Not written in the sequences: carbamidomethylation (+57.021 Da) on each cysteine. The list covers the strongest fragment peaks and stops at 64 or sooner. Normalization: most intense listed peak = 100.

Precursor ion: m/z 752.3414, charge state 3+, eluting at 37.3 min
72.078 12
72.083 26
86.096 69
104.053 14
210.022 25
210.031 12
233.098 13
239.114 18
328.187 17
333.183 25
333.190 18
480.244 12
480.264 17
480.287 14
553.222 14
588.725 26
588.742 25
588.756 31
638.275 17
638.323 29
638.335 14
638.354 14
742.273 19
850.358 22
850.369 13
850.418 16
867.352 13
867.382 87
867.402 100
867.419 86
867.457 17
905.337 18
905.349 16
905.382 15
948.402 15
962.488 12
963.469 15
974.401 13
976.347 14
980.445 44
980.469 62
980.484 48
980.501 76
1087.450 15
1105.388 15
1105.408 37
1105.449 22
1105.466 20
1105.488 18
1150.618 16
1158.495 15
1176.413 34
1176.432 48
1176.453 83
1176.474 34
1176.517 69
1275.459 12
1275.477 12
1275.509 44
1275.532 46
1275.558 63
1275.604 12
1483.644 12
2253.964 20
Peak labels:
333.190 → y3 +GTR
480.264 → y4 +F
638.323 → y6 +GT
867.402 → y8 +DN
980.484 → y9 +I
742.273 → b6
905.349 → b7 +Y
1105.408 → b9 +AE
553.222 → b9++
1176.453 → b10 +A
588.742 → b10++
1275.532 → b11 +V
638.275 → b11++
850.369 → y8-NH3
962.488 → y9-H2O
963.469 → y9-NH3
867.419 → y16-H2O++
233.098 → a2
328.187 → internal VID
72.083 → immonium V
86.096 → immonium L/I
104.053 → immonium M
Proposed peptide: MENETHYAEAVIDNGTFGTR
Confidence: strong, 90%
Monoisotopic mass: 2253.9961 Da | Intensity explained: 40% | Source protein: Polyribonucleotide nucleotidyltransferase (pnp, A0ABN8UVS2) | Measured neutral mass: 2254.002 Da | Residues the ladder does not order: M1-H6, A8-E9, D13-N14, G15-T16, G18-R20

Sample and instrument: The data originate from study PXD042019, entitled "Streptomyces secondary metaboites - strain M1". Source species: Streptomyces globisporus. Conditions of this sample: strain: M1 (rhizosphere isolate); material: mycelium (intracellular proteins); time: 3 days; extract: tryptic/Lys-C peptides of TCA-precipitated protein. The proteins had been digested by trypsin. The peptides were measured on TripleTOF 5600.